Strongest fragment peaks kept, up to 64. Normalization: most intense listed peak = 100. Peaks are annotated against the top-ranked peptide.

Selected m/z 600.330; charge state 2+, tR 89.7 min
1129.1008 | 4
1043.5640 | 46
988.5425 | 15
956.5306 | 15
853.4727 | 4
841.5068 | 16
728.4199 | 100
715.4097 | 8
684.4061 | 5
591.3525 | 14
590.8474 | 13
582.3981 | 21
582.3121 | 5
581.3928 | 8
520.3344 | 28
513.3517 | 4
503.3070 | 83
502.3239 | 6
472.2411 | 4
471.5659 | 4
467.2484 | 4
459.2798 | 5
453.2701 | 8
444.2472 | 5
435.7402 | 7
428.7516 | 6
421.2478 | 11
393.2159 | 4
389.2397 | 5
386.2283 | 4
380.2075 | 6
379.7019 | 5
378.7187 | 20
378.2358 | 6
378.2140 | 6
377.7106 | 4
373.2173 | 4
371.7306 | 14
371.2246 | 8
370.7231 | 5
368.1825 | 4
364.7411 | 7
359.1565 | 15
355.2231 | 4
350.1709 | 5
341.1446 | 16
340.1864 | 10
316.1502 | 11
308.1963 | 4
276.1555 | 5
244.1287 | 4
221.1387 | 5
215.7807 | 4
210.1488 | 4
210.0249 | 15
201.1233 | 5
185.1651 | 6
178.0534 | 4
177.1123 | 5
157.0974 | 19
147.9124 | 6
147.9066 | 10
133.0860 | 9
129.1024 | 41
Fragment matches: {"y_2": 276.1555, "y_3": 389.2397, "y_4": 502.3239, "y_6": 728.4199, "y_7": 841.5068, "y_8": 956.5306, "y_9": 1043.5640, "b_1": 157.0974, "b_2": 244.1287, "b_3": 359.1565, "b_4": 472.2411, "b_3-H2O": 341.1446, "a_1": 129.1024, "a_4": 444.2472, "SDI internal": 316.1502, "IPE internal": 340.1864, "IPEI internal": 453.2701, "PEIIE internal": 582.3121}
Peptide call: (+43.01)-ISDIPEIIEK
ID confidence: 85%
Mods: carbamylation on the N-terminus; Explained intensity: 44%; Bond coverage: 7 of 9; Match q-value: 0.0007; Species: Dehalococcoides mccartyi

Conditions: The material is from Dehalococcoides mccartyi CBDB1. Experimental condition: strain: CBDB1; material: cells; medium: carbonate-buffered synthetic medium with acetate, hydrogen and 1,2,3-trichlorobenzene. The protein sample was treated with trypsin for digestion.